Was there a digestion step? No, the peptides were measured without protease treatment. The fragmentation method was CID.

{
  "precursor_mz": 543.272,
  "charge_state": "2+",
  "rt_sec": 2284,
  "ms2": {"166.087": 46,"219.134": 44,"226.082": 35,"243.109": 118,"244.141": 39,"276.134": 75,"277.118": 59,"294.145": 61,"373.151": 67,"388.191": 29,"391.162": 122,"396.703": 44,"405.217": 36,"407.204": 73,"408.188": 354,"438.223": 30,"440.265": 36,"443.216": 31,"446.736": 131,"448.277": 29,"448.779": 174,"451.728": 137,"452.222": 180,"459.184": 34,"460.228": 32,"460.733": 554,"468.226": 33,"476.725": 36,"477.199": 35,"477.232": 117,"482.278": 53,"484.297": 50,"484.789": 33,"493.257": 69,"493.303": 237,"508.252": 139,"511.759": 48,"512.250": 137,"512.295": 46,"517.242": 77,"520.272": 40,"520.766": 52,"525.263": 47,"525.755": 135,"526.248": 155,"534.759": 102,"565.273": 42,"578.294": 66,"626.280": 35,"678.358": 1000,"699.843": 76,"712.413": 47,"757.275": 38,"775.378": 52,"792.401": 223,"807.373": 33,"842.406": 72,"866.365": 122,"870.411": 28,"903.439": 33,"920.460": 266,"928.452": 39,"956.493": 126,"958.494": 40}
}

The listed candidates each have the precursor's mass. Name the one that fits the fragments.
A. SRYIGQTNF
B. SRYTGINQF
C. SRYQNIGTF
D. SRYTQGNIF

B. Matches among the b and y ions: 6 for A, 14 for B, 6 for C and 9 for D.

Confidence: very high
Peak labels:
| m/z | ion |
|---|---|
| 166.087 | y1 |
| 294.145 | y2 |
| 408.188 | y3 |
| 578.294 | y5 |
| 842.406 | y7 |
| 244.141 | b2 |
| 407.204 | b3 |
| 508.252 | b4 |
| 565.273 | b5 |
| 678.358 | b6 |
| 792.401 | b7 |
| 396.703 | b7++ |
| 920.460 | b8 |
| 460.733 | b8++ |
| 276.134 | y2-H2O |
| 277.118 | y2-NH3 |
| 391.162 | y3-NH3 |
| 775.378 | b7-NH3 |
| 388.191 | b7-NH3++ |
| 903.439 | b8-NH3 |
| 451.728 | b8-H2O++ |
| 452.222 | b8-NH3++ |
| 534.759 | p-NH3++ |
| 243.109 | internal NQ |